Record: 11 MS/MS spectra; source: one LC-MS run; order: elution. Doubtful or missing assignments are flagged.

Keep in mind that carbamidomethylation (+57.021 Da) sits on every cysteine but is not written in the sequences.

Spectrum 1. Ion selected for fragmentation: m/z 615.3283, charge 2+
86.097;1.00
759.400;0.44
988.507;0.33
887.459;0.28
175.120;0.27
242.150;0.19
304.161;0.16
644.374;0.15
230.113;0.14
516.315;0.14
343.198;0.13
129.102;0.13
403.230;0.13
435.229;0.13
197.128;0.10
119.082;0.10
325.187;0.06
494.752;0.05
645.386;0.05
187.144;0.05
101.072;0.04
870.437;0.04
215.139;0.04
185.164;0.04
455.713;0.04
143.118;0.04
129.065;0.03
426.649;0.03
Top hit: AGLTQDQLVER - 99%
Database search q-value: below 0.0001
Peaks accounted for: 86.097 -> imm. L/I | 759.400 -> y6 | 988.507 -> y8 | 887.459 -> y7 | 175.120 -> y1 | 242.150 -> b3 | 304.161 -> y2 | 644.374 -> y5 | 230.113 -> TQ internal | 516.315 -> y4 | 343.198 -> b4 | 403.230 -> y3 | 435.229 -> y7-H2O++ | 197.128 -> LT-H2O internal | 325.187 -> b4-H2O | 494.752 -> y8++ | 187.144 -> LT-CO internal | 101.072 -> a2 | 870.437 -> y7-NH3 | 215.139 -> LT internal | 129.065 -> b2

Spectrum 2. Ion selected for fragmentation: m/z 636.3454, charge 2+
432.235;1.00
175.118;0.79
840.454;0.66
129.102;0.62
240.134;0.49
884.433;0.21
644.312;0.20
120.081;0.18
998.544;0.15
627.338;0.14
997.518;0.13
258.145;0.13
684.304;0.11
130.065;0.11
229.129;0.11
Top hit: ASVITRPDWAR - 90%
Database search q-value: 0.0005
Peaks accounted for: 432.235 -> y3 | 175.118 -> y1 | 840.454 -> b8 | 240.134 -> b3-H2O | 884.433 -> y7-NH3 | 644.312 -> y5 | 627.338 -> p-H2O++ | 997.518 -> y8-NH3 | 258.145 -> b3 | 229.129 -> y2-NH3

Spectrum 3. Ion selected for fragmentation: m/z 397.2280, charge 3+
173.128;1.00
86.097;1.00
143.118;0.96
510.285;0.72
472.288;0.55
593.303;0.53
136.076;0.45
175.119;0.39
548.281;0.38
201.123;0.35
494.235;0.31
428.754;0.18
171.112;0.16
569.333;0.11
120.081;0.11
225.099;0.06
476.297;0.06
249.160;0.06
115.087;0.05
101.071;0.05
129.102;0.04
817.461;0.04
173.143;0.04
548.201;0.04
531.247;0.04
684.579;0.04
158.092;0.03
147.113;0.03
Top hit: GIYLRDPSIR - 90%
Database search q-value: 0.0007
Peaks accounted for: 173.128 -> SI-CO internal | 86.097 -> imm. L/I | 143.118 -> a2 | 510.285 -> y8++ | 472.288 -> y4 | 136.076 -> imm. Y | 175.119 -> y1 | 548.281 -> YLRD internal | 201.123 -> SI internal | 428.754 -> y7++ | 171.112 -> b2 | 158.092 -> y1-NH3

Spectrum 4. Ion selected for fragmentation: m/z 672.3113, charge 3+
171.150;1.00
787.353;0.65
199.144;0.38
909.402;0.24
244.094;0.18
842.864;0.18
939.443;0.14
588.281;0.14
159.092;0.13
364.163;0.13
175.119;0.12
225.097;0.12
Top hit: VVDQPDADHVTLTMECGK - 90%
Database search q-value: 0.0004
Peaks accounted for: 171.150 -> a2 | 787.353 -> y14++ | 199.144 -> b2 | 244.094 -> DQ internal | 842.864 -> y15-NH3++ | 588.281 -> y10++ | 364.163 -> y3

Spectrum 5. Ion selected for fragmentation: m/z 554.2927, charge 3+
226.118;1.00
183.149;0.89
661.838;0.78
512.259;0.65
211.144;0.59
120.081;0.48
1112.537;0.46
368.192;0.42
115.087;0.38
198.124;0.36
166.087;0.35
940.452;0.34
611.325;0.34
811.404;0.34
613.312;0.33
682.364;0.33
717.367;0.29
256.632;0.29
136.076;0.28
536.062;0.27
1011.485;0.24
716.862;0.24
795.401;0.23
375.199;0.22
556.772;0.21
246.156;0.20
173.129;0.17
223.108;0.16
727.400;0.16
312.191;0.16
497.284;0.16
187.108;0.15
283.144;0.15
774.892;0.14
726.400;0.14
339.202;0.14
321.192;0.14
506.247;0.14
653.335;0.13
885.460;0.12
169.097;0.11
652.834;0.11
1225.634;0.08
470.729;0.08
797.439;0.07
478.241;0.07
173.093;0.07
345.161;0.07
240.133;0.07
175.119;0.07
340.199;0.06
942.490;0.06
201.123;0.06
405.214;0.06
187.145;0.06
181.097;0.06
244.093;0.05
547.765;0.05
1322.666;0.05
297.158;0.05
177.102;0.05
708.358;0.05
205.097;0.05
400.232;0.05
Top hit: LPQPLTAEEAVHERA - 99%
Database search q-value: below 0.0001
Peaks accounted for: 226.118 -> PQ internal | 183.149 -> a2 | 661.838 -> y12++ | 512.259 -> y4 | 211.144 -> b2 | 1112.537 -> y10 | 198.124 -> PQ-CO internal | 940.452 -> y8 | 611.325 -> y5 | 811.404 -> y7 | 613.312 -> y11++ | 682.364 -> y6 | 717.367 -> y13-H2O++ iso1 | 256.632 -> y4++ | 1011.485 -> y9 | 716.862 -> y13-H2O++ | 375.199 -> y3 | 556.772 -> y10++ | 246.156 -> y2 | 312.191 -> PLT internal | 339.202 -> b3 | 321.192 -> b3-H2O | 506.247 -> y9++ | 653.335 -> y12-H2O++ iso1 | 652.834 -> y12-H2O++ | 1225.634 -> y11 | 470.729 -> y8++ | 173.093 -> TA internal | 547.765 -> y10-H2O++ | 1322.666 -> y12 | 297.158 -> y5-H2O++ | 708.358 -> b13++

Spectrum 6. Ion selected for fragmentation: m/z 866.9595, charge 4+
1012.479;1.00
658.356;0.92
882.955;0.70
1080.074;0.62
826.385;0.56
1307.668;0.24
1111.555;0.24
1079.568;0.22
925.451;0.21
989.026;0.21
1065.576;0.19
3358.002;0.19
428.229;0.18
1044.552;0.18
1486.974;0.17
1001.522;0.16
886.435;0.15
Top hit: RVGDGSAAATPGTLDRPAAPPKAPVVSVSYMGAAAR - 60%; or other - 40%
Peaks accounted for: 1012.479 -> y10 | 882.955 -> b19++ | 826.385 -> y8 | 1307.668 -> y13 | 1111.555 -> y11 | 1079.568 -> b23++ | 925.451 -> y9 | 428.229 -> b4 | 886.435 -> b10

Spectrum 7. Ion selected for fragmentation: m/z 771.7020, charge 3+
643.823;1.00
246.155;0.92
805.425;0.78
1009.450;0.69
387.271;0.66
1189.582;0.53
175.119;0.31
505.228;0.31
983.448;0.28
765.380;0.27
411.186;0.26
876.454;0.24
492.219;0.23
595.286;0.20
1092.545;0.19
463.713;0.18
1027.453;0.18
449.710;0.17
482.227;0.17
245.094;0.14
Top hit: (+42.01)-SDPHRGAYTPPTDAPLSFDAR - 90%
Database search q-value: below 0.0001
Peaks accounted for: 643.823 -> y12++ | 246.155 -> y2 | 805.425 -> y7 | 1009.450 -> b9-H2O | 1189.582 -> y11 | 175.119 -> y1 | 505.228 -> b9-H2O++ | 411.186 -> PPTD internal | 876.454 -> y8 | 595.286 -> y5 | 1092.545 -> y10 | 463.713 -> b8++ | 1027.453 -> b9 | 482.227 -> PPTDA internal

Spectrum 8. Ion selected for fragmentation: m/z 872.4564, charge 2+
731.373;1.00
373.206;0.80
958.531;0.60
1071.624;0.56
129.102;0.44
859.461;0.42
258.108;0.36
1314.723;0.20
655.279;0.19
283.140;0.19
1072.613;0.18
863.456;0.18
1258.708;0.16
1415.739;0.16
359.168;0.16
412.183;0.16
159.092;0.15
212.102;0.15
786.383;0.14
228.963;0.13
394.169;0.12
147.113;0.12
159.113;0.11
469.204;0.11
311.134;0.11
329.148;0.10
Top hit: EAGATGWIVKPFNPEK - 99%
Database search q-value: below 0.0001
Peaks accounted for: 731.373 -> y6 | 373.206 -> y3 | 958.531 -> y8 | 1071.624 -> y9 | 129.102 -> y1-H2O | 859.461 -> y7 | 258.108 -> b3 | 1314.723 -> y11 | 655.279 -> b7-H2O | 863.456 -> p-H2O++ | 412.183 -> b5-H2O | 159.092 -> imm. W | 212.102 -> NP internal | 786.383 -> b8 | 147.113 -> y1 | 469.204 -> b6-H2O | 311.134 -> b4-H2O | 329.148 -> b4

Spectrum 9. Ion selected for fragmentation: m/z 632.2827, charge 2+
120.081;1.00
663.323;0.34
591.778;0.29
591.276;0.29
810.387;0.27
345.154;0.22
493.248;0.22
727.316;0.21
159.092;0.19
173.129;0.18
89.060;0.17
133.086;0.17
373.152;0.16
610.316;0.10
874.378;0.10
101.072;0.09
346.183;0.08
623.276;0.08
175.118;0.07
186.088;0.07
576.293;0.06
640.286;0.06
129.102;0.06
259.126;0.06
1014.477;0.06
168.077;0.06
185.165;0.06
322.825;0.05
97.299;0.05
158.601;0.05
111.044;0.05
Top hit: QGGFFSM(+15.99)FGGGR - 99%
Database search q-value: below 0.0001
Peaks accounted for: 120.081 -> imm. F | 810.387 -> y8-CH4SO | 493.248 -> y5 | 727.316 -> y7 | 373.152 -> b4-NH3 | 874.378 -> y8 | 101.072 -> a1 | 346.183 -> y4 | 623.276 -> p-H2O++ | 175.118 -> y1 | 186.088 -> b2 | 640.286 -> y6 | 1014.477 -> y10-CH4SO | 168.077 -> b2-H2O

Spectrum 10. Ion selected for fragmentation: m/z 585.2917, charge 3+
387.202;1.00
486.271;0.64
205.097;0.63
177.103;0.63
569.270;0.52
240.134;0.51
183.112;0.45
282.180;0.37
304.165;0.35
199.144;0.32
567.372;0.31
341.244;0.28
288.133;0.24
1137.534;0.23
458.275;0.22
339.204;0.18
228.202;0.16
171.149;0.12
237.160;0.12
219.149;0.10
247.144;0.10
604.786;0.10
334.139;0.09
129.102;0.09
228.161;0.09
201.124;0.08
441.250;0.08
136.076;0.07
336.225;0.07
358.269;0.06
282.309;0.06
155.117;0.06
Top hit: GFEVIAPSMFDRQEK - 90%
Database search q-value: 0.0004
Peaks accounted for: 205.097 -> b2 | 177.103 -> a2 | 569.270 -> y9++ | 282.180 -> IAP internal | 1137.534 -> y9 | 604.786 -> y10++ | 334.139 -> b3 | 129.102 -> y1-H2O

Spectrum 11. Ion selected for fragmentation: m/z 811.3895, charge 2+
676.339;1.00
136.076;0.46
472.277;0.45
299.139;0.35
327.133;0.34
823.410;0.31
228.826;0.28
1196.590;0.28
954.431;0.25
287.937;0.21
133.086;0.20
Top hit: YYVLEMFPYPSGR - 90%
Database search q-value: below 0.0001
Peaks accounted for: 676.339 -> y6 | 136.076 -> imm. Y | 299.139 -> a2 | 327.133 -> b2 | 823.410 -> y7 | 1196.590 -> y10

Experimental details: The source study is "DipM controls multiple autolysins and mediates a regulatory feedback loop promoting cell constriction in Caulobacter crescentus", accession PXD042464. Sampled organism(s): Caulobacter vibrioides. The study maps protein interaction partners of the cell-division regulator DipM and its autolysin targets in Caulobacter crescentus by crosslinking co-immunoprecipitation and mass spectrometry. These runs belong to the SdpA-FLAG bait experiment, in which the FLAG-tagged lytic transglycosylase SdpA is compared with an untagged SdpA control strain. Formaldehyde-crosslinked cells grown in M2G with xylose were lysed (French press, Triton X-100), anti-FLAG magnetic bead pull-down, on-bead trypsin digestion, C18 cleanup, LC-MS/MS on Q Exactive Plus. Recorded for this sample: strain: NA1000 derivative; material: cells; extract: anti-FLAG co-immunoprecipitation after formaldehyde crosslinking. The digest was prepared with trypsin. The mass spectrometer used was Q Exactive Plus, with HCD as the fragmentation method.